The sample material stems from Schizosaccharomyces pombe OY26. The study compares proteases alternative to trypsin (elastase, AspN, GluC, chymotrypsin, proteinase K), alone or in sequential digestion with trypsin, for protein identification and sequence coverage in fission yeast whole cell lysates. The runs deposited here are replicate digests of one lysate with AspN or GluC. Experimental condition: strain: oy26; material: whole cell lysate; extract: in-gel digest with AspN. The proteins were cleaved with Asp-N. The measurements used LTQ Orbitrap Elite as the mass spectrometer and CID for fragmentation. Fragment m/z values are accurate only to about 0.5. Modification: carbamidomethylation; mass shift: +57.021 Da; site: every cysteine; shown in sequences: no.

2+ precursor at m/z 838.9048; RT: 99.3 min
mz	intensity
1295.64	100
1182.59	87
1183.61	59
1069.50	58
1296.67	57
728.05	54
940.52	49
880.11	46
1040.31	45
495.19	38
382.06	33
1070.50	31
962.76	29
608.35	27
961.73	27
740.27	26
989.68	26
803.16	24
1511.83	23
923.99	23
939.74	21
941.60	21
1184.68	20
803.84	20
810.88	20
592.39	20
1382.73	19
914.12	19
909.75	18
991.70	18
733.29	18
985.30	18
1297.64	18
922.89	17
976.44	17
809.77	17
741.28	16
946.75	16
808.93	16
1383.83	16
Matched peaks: 382.06 -> y3 | 495.19 -> y4 | 608.35 -> y5 | 740.27 -> b6 | 741.28 -> b6 iso1 | 940.52 -> b8 | 941.60 -> b8 iso1 | 1069.50 -> b9 | 1070.50 -> b9 iso1 | 1182.59 -> b10 | 1183.61 -> b10 iso1 | 1295.64 -> b11 | 1296.67 -> b11 iso1 | 1382.73 -> b12 | 1383.83 -> b12 iso1 | 1511.83 -> b13
Peptide: DRPIEESLEILSEM[Oxidation]
Confidence in the match: 99%
Mass error: -1.4 ppm | Intensity explained: 54% | Protein's organism: Schizosaccharomyces pombe